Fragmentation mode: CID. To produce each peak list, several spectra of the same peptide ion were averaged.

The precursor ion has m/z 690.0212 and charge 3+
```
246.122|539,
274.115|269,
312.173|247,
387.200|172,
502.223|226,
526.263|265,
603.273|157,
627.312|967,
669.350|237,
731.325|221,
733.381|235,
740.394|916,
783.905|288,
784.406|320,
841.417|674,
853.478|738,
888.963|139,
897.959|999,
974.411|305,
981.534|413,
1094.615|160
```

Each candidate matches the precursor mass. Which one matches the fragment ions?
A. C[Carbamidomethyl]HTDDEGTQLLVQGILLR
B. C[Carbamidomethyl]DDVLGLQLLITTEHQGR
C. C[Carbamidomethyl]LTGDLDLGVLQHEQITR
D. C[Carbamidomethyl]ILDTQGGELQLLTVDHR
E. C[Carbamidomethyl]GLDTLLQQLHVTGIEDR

Result: D, C[Carbamidomethyl]ILDTQGGELQLLTVDHR. Matched b and y ions by option: 0 for A, 1 for B, 2 for C, 18 for D and 1 for E.

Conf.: 99%
Assignments: 246.122 [a2], 274.115 [b2], 312.173 [y2], 387.200 [b3], 502.223 [b4], 526.263 [y4], 603.273 [b5], 627.312 [y5], 669.350 [y12 2+], 731.325 [b6], 733.381 [y13 2+], 740.394 [y6], 783.905 [y14 2+], 784.406 [y14 2+ isotope], 841.417 [y15 2+], 853.478 [y7], 897.959 [y16 2+], 974.411 [b9], 981.534 [y8], 1094.615 [y9]